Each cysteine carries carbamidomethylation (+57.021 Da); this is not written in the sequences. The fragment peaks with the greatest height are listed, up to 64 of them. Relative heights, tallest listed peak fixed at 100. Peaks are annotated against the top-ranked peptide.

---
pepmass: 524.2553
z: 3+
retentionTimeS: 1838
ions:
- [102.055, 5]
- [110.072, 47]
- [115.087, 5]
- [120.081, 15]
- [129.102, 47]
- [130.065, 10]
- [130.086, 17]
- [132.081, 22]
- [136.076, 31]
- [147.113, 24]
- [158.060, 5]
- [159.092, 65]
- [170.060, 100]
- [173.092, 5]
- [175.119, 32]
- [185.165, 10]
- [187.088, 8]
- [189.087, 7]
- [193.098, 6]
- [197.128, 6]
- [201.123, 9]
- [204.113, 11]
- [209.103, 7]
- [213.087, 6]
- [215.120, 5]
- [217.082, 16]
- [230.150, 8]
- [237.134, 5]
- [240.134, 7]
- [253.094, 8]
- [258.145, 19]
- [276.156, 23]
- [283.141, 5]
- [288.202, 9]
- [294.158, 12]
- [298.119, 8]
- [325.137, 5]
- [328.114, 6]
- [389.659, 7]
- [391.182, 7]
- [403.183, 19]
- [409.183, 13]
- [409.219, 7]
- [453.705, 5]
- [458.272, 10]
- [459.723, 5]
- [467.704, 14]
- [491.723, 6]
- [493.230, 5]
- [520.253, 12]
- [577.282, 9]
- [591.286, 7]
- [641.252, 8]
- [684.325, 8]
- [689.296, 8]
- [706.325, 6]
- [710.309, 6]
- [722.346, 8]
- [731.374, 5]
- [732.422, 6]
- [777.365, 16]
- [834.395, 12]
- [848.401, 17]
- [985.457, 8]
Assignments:
| m/z | ion |
|---|---|
| 102.055 | imm(E) |
| 110.072 | imm(H) |
| 129.102 | y1-H2O |
| 130.086 | y1-NH3 |
| 147.113 | y1 |
| 159.092 | imm(W) |
| 187.088 | y3-H2O++ |
| 258.145 | y2-H2O |
| 276.156 | y2 |
| 298.119 | b2-NH3 |
| 391.182 | y3 |
| 409.183 | int. HAAE |
| 409.219 | int. ATVH |
| 493.230 | y9++ |
| 577.282 | y5 |
| 684.325 | y13-NH3++ |
| 689.296 | y6-NH3 |
| 706.325 | y6 |
| 777.365 | y7 |
| 848.401 | y8 |
| 985.457 | y9 |
Leading candidate: WQATVHAAESVDEK
Assignment confidence: near certain, 99%
Modified residues: none
Elemental formula: C68H103N19O24
Bond coverage: 8 of 13
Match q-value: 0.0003
Residues whose order the peaks leave open: W1-V5, S10-V11

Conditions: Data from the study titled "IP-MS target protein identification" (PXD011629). Conditions of this sample: material: SDS-PAGE gel band of immunoprecipitate; treatment: immunoprecipitation with monoclonal antibody; extract: antibody pull-down, in-gel digest. Protease for the digest: trypsin. Note that fragmentation was by HCD.